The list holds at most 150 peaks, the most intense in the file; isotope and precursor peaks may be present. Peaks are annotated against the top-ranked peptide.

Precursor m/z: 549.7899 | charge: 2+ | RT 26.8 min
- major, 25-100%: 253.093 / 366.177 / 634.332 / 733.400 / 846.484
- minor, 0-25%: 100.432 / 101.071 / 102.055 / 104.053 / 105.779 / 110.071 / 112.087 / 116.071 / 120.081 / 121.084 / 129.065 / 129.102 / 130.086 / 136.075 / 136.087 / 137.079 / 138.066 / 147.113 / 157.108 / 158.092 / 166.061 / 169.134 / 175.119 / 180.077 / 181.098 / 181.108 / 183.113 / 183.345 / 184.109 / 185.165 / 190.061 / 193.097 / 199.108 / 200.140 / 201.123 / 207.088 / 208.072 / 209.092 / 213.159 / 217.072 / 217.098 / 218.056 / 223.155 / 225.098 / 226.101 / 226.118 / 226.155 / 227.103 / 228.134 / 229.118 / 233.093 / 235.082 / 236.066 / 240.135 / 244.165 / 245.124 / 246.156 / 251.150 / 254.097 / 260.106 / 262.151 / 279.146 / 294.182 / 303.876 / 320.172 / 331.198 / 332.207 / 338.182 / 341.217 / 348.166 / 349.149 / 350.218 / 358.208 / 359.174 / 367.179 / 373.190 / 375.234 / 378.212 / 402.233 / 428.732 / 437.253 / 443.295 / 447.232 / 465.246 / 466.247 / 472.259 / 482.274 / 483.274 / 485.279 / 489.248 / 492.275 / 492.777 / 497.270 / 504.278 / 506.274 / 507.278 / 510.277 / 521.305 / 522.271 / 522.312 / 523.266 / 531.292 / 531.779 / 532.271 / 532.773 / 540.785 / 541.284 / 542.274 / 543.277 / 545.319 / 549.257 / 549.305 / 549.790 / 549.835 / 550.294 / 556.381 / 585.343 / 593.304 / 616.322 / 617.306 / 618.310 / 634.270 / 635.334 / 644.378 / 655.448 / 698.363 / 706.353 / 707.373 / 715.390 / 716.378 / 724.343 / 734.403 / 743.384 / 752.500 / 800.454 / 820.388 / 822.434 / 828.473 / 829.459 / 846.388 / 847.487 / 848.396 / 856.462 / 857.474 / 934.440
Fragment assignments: 175.119: y1 +R, 262.151: y2 +S, 375.234: y3 +L, 506.274: y4 +M, 634.332: y5 +Q, 733.400: y6 +V, 846.484: y7 +L, 492.275: y8²⁺ +H, 253.093: b2 +DH, 366.177: b3 +L, 465.246: b4 +V, 593.304: b5 +Q, 724.343: b6 +M, 157.108: y1-H2O, 158.092: y1-NH3, 245.124: y2-NH3, 358.208: y3-NH3, 489.248: y4-NH3, 616.322: y5-H2O, 617.306: y5-NH3, 715.390: y6-H2O, 716.378: y6-NH3, 828.473: y7-H2O, 829.459: y7-NH3, 483.274: y8-H2O²⁺, 235.082: b2-H2O, 348.166: b3-H2O, 447.232: b4-H2O, 225.098: a2, 338.182: a3, 437.253: a4, 540.785: precursor-H2O²⁺, 549.790: precursor²⁺, 183.113: internal-LS-H2O, 185.165: internal-LV-CO, 200.140: internal-VQ-CO, 201.123: internal-LS, 213.159: internal-LV, 223.155: internal-HL-CO, 228.134: internal-VQ, 251.150: internal-HL, 260.106: internal-QM, 341.217: internal-LVQ, 350.218: internal-HLV, 359.174: internal-VQM, 373.190: internal-QML, 472.259: internal-LVQM, 101.071: Imm-Q, 104.053: Imm-M, 110.071: Imm-H, 112.087: Imm-R-NH3, 226.101: a2 13C, 254.097: b2 13C, 367.179: b3 13C, 466.247: b4 13C, 492.777: y8²⁺ 13C, 507.278: y4 13C, 541.284: precursor-H2O²⁺ 13C, 550.294: precursor²⁺ 13C, 618.310: y5-NH3 13C, 635.334: y5 13C, 734.403: y6 13C, 847.487: y7 13C
Best candidate: DHLVQMLSR
Confidence in the match: near certain, 99%
Modified residues: none; Error: +0.1 ppm; Backbone bonds with an ion: 8 of 8; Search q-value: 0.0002; Protein's organism: Homo sapiens; Neutral mass: 1097.565 Da; Residues whose order the peaks leave open: none

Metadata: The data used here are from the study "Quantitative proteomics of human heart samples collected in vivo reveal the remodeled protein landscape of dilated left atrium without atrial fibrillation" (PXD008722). In terms of species, the sample is from Homo sapiens. Experimental condition: material: right atrium biopsy; clinical group: mitral valve regurgitation; fraction: 8. Proteolytic enzyme: trypsin. How were the spectra acquired? On Q Exactive, using HCD.